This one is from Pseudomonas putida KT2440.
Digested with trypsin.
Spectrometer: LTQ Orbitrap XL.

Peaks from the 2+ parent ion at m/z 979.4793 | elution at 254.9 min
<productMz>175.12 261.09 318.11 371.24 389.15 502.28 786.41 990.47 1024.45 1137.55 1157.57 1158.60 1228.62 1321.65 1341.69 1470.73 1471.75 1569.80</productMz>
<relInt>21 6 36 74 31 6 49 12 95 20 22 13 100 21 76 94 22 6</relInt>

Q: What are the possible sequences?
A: MEGAVELAEEIFHMPVR, 99%

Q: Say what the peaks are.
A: y10 at 1228.62; y12 at 1470.73; y11 at 1341.69; y3 at 371.24; y6 at 786.41; b3 at 318.11; b4 at 389.15; y9 at 1157.57; y1 at 175.12; y4 at 502.28; y13 at 1569.80; b2 at 261.09

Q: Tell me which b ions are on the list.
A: b2, b3 and b4.